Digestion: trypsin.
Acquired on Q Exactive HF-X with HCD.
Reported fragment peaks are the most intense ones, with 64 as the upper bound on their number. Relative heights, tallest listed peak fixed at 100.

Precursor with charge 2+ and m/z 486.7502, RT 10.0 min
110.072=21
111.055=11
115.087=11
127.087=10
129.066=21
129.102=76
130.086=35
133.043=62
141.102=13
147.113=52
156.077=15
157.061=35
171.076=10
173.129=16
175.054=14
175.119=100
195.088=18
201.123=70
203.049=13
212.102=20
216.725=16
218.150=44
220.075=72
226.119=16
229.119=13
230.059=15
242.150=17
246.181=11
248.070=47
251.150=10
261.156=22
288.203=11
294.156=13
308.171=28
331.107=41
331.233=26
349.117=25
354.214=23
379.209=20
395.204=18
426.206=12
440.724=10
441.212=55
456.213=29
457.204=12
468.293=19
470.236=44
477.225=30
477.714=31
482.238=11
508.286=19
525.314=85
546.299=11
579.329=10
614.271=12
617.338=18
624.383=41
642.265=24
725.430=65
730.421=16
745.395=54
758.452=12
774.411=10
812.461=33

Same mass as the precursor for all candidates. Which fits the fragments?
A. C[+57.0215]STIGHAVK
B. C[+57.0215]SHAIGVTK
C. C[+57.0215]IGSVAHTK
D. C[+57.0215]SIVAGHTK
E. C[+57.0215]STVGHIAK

Pick E, C[+57.0215]STVGHIAK.

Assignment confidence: 99%
Peak labels: immonium H = 110.072, y(1)-H2O = 129.102, y(1)-NH3 = 130.086, a(1) = 133.043, y(1) = 147.113, GH internal = 195.088, y(2)-NH3 = 201.123, y(2) = 218.150, a(2) = 220.075, b(2)-H2O = 230.059, b(2) = 248.070, HI internal = 251.150, VGH internal = 294.156, GHI internal = 308.171, b(3)-H2O = 331.107, y(3) = 331.233, b(3) = 349.117, y(7)-H2O++ = 354.214, GHIA internal = 379.209, TVGH internal = 395.204, y(4) = 468.293, y(5)-NH3 = 508.286, y(5) = 525.314, a(6) = 614.271, y(6) = 624.383, b(6) = 642.265, y(7) = 725.430, y(8) = 812.461